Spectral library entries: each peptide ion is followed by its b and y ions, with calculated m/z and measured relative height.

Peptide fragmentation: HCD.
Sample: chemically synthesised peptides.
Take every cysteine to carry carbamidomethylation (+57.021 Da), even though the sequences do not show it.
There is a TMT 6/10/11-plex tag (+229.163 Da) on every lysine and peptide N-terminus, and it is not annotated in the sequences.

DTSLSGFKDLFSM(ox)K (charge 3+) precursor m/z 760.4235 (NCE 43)
	345.197,100 [b1]
	376.276,63 [y1]
	446.245,33 [b2]
	533.277,50 [b3]
	610.343,2 [y3]
	646.361,31 [b4]
	647.874,11 [b8²⁺]
	705.387,98 [b9²⁺]
	733.393,26 [b5]
	761.930,16 [b10²⁺]
	790.414,20 [b6]
	835.464,11 [b11²⁺]
	870.496,4 [y5]
	878.980,4 [b12²⁺]
	937.483,15 [b7]
	952.497,2 [b13²⁺]
	1409.768,3 [b9]

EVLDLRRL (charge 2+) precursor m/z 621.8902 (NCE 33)
	288.203,7 [y2]
	359.213,7 [b1]
	442.787,3 [y7²⁺]
	444.304,2 [y3]
	458.281,3 [b2]
	478.292,3 [b6²⁺]
	556.343,100 [b7²⁺]
	557.388,25 [y4]
	571.365,5 [b3]
	672.415,1 [y5]
	686.392,43 [b4]
	785.499,1 [y6]
	799.476,1 [b5]
	884.568,2 [y7]
	955.577,3 [b6]

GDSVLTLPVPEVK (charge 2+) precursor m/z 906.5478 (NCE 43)
	287.192,5 [b1]
	376.276,40 [y1]
	402.219,43 [b2]
	475.344,28 [y2]
	489.251,48 [b3]
	588.319,53 [b4]
	604.387,5 [y3]
	701.440,100 [y4]
	800.508,4 [y5]
	802.451,37 [b6]
	915.535,12 [b7]
	1010.645,2 [y7]
	1012.588,3 [b8]
	1111.692,3 [y8]

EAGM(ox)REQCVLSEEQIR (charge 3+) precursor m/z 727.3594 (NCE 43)
	175.119,100 [y1]
	288.203,13 [y2]
	359.213,43 [b1]
	416.262,36 [y3]
	430.250,29 [b2]
	487.271,32 [b3]
	545.304,30 [y4]
	604.273,8 [b8²⁺]
	634.307,4 [b4]
	674.347,14 [y5]
	753.866,4 [b11²⁺]
	761.379,42 [y6]
	773.886,12 [y12²⁺]
	874.463,40 [y7]
	973.531,17 [y8]
	1133.562,11 [y9]
	1261.620,4 [y10]
	1390.663,5 [y11]

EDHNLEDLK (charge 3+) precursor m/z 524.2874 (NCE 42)
	306.153,70 [b3²⁺]
	359.213,11 [b1]
	363.174,84 [b4²⁺]
	376.276,50 [y1]
	419.716,4 [b5²⁺]
	474.240,100 [b2]
	484.238,1 [b6²⁺]
	489.360,50 [y2]
	541.751,2 [b7²⁺]
	604.387,29 [y3]
	611.299,43 [b3]
	725.342,7 [b4]
	733.429,18 [y4]
	846.513,4 [y5]

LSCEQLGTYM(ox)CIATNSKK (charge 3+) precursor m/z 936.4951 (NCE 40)
	343.254,58 [b1]
	376.276,90 [y1]
	410.786,9 [y3²⁺]
	430.286,25 [b2]
	467.808,10 [y4²⁺]
	553.850,16 [y6²⁺]
	590.317,27 [b3]
	610.392,8 [y7²⁺]
	719.360,42 [b4]
	733.534,18 [y2]
	820.566,19 [y3]
	847.418,100 [b5]
	934.609,19 [y4]
	960.502,37 [b6]
	1017.524,36 [b7]
	1035.656,29 [y5]
	1106.693,39 [y6]
	1118.571,30 [b8]
	1281.635,11 [b9]
	1379.808,8 [y8]

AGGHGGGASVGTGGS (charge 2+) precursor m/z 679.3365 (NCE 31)
	378.162,33 [y5]
	397.709,53 [b8²⁺]
	441.225,87 [b9²⁺]
	490.759,27 [b10²⁺]
	519.270,100 [b11²⁺]
	552.309,27 [b4]
	569.794,67 [b12²⁺]
	598.305,43 [b13²⁺]
	626.815,47 [b14²⁺]
	794.411,37 [b8]
	881.443,32 [b9]
	980.511,41 [b10]
	1037.533,17 [b11]

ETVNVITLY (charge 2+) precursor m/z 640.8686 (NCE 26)
	182.081,14 [y1]
	295.165,23 [y2]
	396.213,6 [y3]
	460.260,2 [b2]
	559.329,9 [b3]
	673.372,58 [b4]
	772.440,100 [b5]
	885.524,56 [b6]
	986.572,47 [b7]
	1099.656,4 [b8]

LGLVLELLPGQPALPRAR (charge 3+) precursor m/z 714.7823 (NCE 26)
	175.119,10 [y1]
	250.159,9 [y4²⁺]
	343.254,13 [b1]
	390.746,25 [y7²⁺]
	499.310,7 [y4]
	531.812,100 [y10²⁺]
	588.354,9 [y11²⁺]
	612.428,10 [b4]
	644.896,33 [y12²⁺]
	725.512,12 [b5]
	780.484,38 [y7]
	815.494,16 [y15²⁺]
	854.555,34 [b6]
	900.546,9 [y17²⁺]
	967.639,25 [b7]
	984.614,9 [b17²⁺]
	1062.617,20 [y10]
	1080.723,35 [b8]

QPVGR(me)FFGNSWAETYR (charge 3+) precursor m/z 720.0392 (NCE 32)
	120.081,21 [Imm-F]
	175.119,41 [y1]
	338.182,5 [y2]
	358.229,82 [b1]
	391.248,13 [b5²⁺]
	439.230,31 [y3]
	538.316,3 [b7²⁺]
	554.350,11 [b3]
	566.827,3 [b8²⁺]
	568.273,7 [y4]
	611.371,7 [b4]
	623.848,3 [b9²⁺]
	639.310,19 [y5]
	667.364,17 [b10²⁺]
	760.404,20 [b11²⁺]
	795.923,26 [b12²⁺]
	802.884,5 [y13²⁺]
	825.389,13 [y6]
	860.444,50 [b13²⁺]
	900.944,100 [y15²⁺]
	910.968,22 [b14²⁺]
	992.499,18 [b15²⁺]
	1026.464,6 [y8]
	1083.485,15 [y9]
	1377.622,5 [y11]

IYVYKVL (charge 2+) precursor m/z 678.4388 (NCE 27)
	343.254,62 [b1]
	506.318,17 [b2]
	563.357,42 [b5²⁺]
	588.428,5 [y3]
	605.386,16 [b3]
	612.891,100 [b6²⁺]
	751.492,21 [y4]
	768.449,6 [b4]
	850.560,17 [y5]
	1013.623,42 [y6]